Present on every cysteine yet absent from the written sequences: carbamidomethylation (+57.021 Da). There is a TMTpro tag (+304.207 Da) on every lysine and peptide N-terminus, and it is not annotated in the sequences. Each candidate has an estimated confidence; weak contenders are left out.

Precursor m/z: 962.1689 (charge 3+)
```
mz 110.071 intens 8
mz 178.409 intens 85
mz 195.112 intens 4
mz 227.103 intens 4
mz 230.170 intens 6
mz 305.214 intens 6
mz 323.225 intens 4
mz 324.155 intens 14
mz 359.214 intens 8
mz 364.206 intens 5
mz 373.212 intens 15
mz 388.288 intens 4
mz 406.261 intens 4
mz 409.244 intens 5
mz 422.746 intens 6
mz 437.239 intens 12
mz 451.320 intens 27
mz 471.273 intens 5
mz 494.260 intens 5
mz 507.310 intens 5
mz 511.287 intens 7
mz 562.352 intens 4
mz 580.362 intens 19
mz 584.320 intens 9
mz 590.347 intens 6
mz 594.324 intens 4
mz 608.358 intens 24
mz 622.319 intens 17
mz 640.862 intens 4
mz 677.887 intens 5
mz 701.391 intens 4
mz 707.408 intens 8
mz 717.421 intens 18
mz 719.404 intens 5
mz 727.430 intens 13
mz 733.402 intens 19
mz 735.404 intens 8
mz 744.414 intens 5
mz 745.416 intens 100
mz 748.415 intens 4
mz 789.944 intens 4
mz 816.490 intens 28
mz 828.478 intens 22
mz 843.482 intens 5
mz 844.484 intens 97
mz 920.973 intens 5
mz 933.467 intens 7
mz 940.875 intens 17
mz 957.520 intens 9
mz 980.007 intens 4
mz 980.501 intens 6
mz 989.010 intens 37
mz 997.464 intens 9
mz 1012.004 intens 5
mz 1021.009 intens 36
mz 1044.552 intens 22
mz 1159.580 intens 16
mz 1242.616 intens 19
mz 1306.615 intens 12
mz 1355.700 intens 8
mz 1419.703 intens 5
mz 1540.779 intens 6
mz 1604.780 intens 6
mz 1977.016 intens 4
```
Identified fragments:
ion	m/z
b4	745.416
b5	844.484
y15-64^2	989.010
y15^2	1021.009
a5	816.490
y1	451.320
b3	608.358
y6	1044.552
y4	828.478
y8-64	1242.616
b11^2	733.402
y2	580.362
a4	717.421
int. PPELGQ	622.319
y7	1159.580
b4^2	373.212
int. PPE	324.155
y3	727.430
int. PPEL	437.239
y8	1306.615
y5	957.520
b8^2	584.320
imm. H	110.071
y9-64	1355.700
y11	1604.780
cleaved tag	305.214
b5^2	422.746
y11-64	1540.779
b3-18	590.347
int. PPELG	494.260
b2	507.310
b4-18^2	364.206
y9	1419.703
y15-18^2	1012.004
b6^2	471.273
b14^2	920.973
int. PP	195.112
y2-18	562.352
y15-64	1977.016
b1	406.261
b12^2	789.944
b9^2	640.862
int. PE	227.103
Peptide call: TTTHVPPELGQIM(+15.99)DSETFEK 99%
Chemical formula: C114[13C]14H204N26[15N]4O42S
Theoretical neutral mass: 2883.4821 Da
Protein: CAAX prenyl protease 1 homolog (ZMPSTE24, O75844)
Order not shown by the fragments: P7-E8, G10-Q11

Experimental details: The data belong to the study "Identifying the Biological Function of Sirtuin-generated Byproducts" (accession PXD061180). Biological source: Homo sapiens. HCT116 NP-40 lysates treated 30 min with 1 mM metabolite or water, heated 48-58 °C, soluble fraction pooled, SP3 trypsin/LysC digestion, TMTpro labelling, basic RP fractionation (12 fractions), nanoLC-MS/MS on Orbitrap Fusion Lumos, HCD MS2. Recorded for this sample: strain: HCT116; material: cell lysate; extract: soluble fraction after 48-58 °C heat gradient; multiplexed treatments: water control, O-acetyl-ADP-ribose, ADP-ribose, nicotinamide, NAD, AMP (1 mM each). Cleaved with trypsin. Mass spectrometer: Orbitrap Fusion Lumos. Fragmentation method: HCD.